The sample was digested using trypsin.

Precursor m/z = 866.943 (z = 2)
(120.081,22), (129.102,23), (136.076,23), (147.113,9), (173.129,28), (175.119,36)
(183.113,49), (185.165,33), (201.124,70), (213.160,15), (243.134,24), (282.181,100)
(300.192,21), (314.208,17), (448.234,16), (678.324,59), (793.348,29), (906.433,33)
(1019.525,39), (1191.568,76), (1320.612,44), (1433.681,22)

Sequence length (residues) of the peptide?
The peptide has 15 residues.

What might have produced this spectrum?
VTVLEGDILDTQ(deam)C(cam)LR [98%]

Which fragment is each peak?
175.119: y1, 448.234: y3, 678.324: y5, 793.348: y6, 906.433: y7, 1019.525: y8, 1191.568: y10, 1320.612: y11, 1433.681: y12, 201.124: b2, 300.192: b3, 183.113: b2-H2O, 282.181: b3-H2O, 173.129: a2, 185.165: int VL-CO, 213.160: int VL, 243.134: int LE, 314.208: int TVL

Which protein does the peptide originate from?
3 beta-hydroxysteroid dehydrogenase/Delta 5-->4-isomerase type 4 (Hsd3b6, Q62878), residues 56 to 70.

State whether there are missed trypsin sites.
Missed sites: 0.

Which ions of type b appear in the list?
b2 and b3.

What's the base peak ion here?
The m/z 282.181 peak is b3-H2O, meaning the first 3 residues (VTV), charge 1+ after loss of water.